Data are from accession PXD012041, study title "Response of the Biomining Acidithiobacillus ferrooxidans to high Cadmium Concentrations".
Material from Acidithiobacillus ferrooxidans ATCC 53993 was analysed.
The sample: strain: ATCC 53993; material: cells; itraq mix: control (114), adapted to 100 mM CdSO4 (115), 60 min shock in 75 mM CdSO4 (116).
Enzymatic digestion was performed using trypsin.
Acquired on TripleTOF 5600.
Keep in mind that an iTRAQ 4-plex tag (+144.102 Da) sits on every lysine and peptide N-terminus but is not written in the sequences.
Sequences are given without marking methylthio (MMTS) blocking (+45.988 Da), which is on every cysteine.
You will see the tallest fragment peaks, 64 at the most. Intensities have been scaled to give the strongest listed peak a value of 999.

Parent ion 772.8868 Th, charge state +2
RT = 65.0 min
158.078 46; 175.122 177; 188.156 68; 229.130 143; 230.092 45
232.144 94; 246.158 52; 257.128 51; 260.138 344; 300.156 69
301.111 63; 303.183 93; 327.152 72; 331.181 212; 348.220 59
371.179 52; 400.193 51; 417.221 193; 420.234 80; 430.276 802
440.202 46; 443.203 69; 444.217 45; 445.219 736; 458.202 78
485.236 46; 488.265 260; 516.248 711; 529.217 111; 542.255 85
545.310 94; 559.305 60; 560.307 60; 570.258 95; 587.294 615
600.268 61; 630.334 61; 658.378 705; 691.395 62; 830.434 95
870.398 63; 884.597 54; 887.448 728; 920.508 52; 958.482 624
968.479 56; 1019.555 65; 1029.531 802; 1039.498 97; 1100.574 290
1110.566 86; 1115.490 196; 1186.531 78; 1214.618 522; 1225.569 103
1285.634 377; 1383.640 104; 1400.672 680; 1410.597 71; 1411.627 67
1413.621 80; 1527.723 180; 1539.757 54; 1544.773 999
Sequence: DANAAAGGDLDALAR (secure, 99%)
Elemental formula: C60[13C]3H105N20[15N]O24; Monoisotopic mass: 1543.7712 Da; Mass error: -7.9 ppm; Bond coverage: 13 of 14; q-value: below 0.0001; From protein: Trigger factor (tig, B7J789); Position in protein: 323-337; Protein's organism: Acidithiobacillus ferrooxidans; Precursor neutral mass: 1543.759 Da; Order not shown by the fragments: G8-D9
Explained peaks:
175.122: y1 +R
246.158: y2 +A
430.276: y4 +AL
545.310: y5 +D
658.378: y6 +L
830.434: y8 +GD
887.448: y9 +G
958.482: y10 +A
1029.531: y11 +A
1100.574: y12 +A
1214.618: y13 +N
1285.634: y14 +A
260.138: b1 +D
445.219: b3 +AN
516.248: b4 +A
587.294: b5 +A
1115.490: b11
1186.531: b12 +A
229.130: y2-NH3
570.258: b5-NH3
232.144: a1
303.183: a2
417.221: a3
1544.773: precursor
300.156: LDA internal
301.111: AGGD internal